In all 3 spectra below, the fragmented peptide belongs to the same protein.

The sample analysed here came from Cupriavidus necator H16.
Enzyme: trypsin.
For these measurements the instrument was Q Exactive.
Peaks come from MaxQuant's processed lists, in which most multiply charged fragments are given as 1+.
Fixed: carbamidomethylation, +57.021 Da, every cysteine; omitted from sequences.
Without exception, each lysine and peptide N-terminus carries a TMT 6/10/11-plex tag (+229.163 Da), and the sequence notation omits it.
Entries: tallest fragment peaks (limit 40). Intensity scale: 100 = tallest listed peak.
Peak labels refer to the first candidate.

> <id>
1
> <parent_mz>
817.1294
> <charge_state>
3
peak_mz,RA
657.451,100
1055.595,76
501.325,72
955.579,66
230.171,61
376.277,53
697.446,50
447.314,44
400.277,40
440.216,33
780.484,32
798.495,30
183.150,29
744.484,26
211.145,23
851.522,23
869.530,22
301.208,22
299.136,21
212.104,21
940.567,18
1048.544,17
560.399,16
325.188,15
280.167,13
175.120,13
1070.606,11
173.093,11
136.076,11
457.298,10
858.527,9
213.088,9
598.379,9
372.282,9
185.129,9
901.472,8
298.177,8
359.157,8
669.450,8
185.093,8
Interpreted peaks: 376.277 = y1+ +K, 447.314 = y2+ +A, 560.399 = y3+ +L, 657.451 = y4+ +P, 744.484 = y5+ +S, 858.527 = y6+ +N, 955.579 = y7+ +P, 1070.606 = y8+ +D, 301.208 = b1+ +A, 400.277 = b2+ +V, 501.325 = b3+ +T, 598.379 = b4+ +P, 697.446 = b5+ +V, 798.495 = b6+ +T, 869.530 = b7+ +A, 940.567 = b8+ +A, 1055.595 = b9+ +D, 780.484 = b6-H2O+, 851.522 = b7-H2O+, 372.282 = a2+, 669.450 = a5+, 173.093 = internal TA, 183.150 = internal PL-CO, 185.093 = internal SP, 185.129 = internal LA, 211.145 = internal PL, 212.104 = internal PN, 213.088 = internal DP, 280.167 = internal VTP-H2O, 298.177 = internal VTP, 299.136 = internal PNS, 325.188 = internal PLN, 359.157 = internal TAAD, 440.216 = internal DPLN, 230.171 = cleaved tag
Potential peptides:
#1 AVTPVTAADPLNDPNSPLAK	99%

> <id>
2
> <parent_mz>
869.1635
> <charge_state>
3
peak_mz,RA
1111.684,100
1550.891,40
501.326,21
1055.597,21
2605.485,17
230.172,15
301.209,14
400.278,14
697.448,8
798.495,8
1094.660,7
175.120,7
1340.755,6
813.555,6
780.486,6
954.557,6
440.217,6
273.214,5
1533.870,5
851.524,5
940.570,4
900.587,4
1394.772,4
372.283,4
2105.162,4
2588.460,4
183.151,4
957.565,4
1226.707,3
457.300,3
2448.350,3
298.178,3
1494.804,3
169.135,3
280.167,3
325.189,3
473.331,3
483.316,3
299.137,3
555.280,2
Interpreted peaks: 175.120 = y1+ +R, 813.555 = y5+, 900.587 = y6+ +S, 1111.684 = y8+ +PN, 1226.707 = y9+ +D, 1340.755 = y10+ +N, 1550.891 = y12+ +PL, 2105.162 = y18+, 301.209 = b1+ +A, 400.278 = b2+ +V, 501.326 = b3+ +T, 697.448 = b5+ +PV, 798.495 = b6+ +T, 940.570 = b8+ +AA, 1055.597 = b9+ +D, 1494.804 = b13+, 1094.660 = y8-NH3+, 1533.870 = y12-NH3+, 483.316 = b3-H2O+, 780.486 = b6-H2O+, 851.524 = b7-H2O+, 273.214 = a1+, 372.283 = a2+, 473.331 = a3+, 2605.485 = precursor+, 280.167 = internal VTP-H2O, 298.178 = internal VTP, 299.137 = internal PNS, 325.189 = internal PLN, 440.217 = internal DPLN, 555.280 = internal PVTAAD, 230.172 = cleaved tag
Potential peptides:
#1 AVTPVTAADPLNDPNSPLAKR	99%

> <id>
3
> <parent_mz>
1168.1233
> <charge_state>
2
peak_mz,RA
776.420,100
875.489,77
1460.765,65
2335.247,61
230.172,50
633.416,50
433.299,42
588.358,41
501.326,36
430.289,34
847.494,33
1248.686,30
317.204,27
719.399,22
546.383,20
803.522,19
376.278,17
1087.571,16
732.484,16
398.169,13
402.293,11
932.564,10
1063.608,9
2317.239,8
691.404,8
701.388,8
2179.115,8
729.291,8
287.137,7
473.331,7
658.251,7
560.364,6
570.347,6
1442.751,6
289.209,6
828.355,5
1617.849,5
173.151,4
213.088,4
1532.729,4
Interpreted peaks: 376.278 = y1+ +K, 433.299 = y2+ +G, 546.383 = y3+ +L, 633.416 = y4+ +S, 732.484 = y5+ +V, 803.522 = y6+ +A, 932.564 = y7+ +E, 1063.608 = y8+ +M, 1248.686 = y10+ +GQ, 1460.765 = y12+ +PD, 317.204 = b1+ +S, 430.289 = b2+ +L, 501.326 = b3+ +A, 588.358 = b4+ +S, 719.399 = b5+ +M, 776.420 = b6+ +G, 875.489 = b7+ +V, 1087.571 = b9+ +PD, 1532.729 = b13+, 1442.751 = y12-H2O+, 570.347 = b4-H2O+, 701.388 = b5-H2O+, 289.209 = a1+, 402.293 = a2+, 473.331 = a3+, 560.364 = a4+, 691.404 = a5+, 847.494 = a7+, 2335.247 = precursor+, 213.088 = internal PD, 398.169 = internal PDGQ, 658.251 = internal PDGQME, 230.172 = cleaved tag
Potential peptides:
#1 SLASMGVPDGQMEAVSLGK	99%

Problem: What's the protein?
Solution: Peptidoglycan-associated lipoprotein (opcL, Q0K7W6).

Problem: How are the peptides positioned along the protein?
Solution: AVTPVTAADPLNDPNSPLAK (44-63), AVTPVTAADPLNDPNSPLAKR (44-64), SLASMGVPDGQMEAVSLGK (127-145).

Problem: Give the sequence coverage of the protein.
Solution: 40 of 168 residues (24%).